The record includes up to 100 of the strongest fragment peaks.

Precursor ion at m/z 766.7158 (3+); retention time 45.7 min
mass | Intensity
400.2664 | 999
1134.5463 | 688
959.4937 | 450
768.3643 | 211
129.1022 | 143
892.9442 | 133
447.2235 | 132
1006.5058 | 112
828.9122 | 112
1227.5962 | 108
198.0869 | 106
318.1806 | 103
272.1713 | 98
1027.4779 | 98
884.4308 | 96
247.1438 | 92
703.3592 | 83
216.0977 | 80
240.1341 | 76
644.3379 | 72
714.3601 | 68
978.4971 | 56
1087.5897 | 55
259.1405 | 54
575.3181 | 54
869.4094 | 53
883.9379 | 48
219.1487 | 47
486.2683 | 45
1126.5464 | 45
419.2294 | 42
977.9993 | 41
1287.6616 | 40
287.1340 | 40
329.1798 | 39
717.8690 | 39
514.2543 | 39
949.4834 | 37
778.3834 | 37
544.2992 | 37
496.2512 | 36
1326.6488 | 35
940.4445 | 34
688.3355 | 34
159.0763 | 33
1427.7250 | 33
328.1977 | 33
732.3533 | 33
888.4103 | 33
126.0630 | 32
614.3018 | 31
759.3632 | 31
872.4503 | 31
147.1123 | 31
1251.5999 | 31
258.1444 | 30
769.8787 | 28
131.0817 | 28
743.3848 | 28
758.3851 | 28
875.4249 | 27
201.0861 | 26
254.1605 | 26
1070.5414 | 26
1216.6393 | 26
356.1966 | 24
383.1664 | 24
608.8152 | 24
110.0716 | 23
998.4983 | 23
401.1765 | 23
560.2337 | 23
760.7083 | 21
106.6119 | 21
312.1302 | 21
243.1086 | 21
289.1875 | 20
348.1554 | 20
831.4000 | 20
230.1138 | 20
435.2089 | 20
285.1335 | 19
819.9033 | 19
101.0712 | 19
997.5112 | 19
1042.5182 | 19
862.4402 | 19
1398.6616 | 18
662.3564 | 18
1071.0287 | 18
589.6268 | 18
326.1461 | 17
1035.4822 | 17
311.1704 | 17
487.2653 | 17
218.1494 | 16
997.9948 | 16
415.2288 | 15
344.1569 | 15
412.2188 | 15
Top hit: ASGAGGIQTQTVTVSAHNEAEAAK 99%
Intensity explained: 37% | Residues whose order the peaks leave open: A1-S2, N18-E21
Fragment annotation: 101.07 = imm(Q); 110.07 = imm(H); 129.10 = y1-18; 131.08 = a2; 147.11 = y1; 159.08 = b2; 198.09 = b3-18; 216.10 = b3; 218.15 = y2; 240.13 = internal VSA-18; 243.11 = internal GAGG; 258.14 = internal VSA; 259.14 = a4; 287.13 = b4; 289.19 = y3; 311.17 = internal QTV-18; 326.15 = b5-18; 329.18 = internal QTV; 344.16 = b5; 383.17 = b6-18; 401.18 = b6; 435.21 = y8(2+); 486.27 = a7; 496.25 = b7-18; 514.25 = b7; 614.30 = y12(2+); 714.36 = y14(2+); 732.35 = y7; 760.71 = precursor-18(3+); 769.88 = y15-17(2+); 778.38 = y15(2+); 819.90 = y16-18(2+); 828.91 = y16(2+); 869.41 = y8; 883.94 = y17-18(2+); 884.43 = y17-17(2+); 892.94 = y17(2+); 940.44 = y9; 949.48 = y18(2+); 978.00 = y19(2+); 978.50 = y19(2+) isotope; 997.51 = y20-18(2+); 997.99 = y20-17(2+); 998.50 = y20-17(2+) isotope; 1006.51 = y20(2+); 1027.48 = y10; 1070.54 = y22(2+); 1126.55 = y11; 1227.60 = y12; 1326.65 = y13; 1427.73 = y14
Likely co-fragmented peptide: VFAEKPAEFDPRK (2+, m/z 767.41): 247.14 = b2; 318.18 = b3; 400.27 = y3; 447.22 = b4; 575.32 = b5; 862.44 = y7; 872.45 = b8; 959.49 = y8; 1087.59 = y9; 1134.55 = b10; 1216.64 = y10; 1287.66 = y11

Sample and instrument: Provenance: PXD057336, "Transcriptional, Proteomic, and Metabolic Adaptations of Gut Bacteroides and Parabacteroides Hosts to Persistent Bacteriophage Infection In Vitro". Enzymatic digestion was performed using trypsin. MS/MS on Orbitrap Exploris 480, fragmentation by HCD.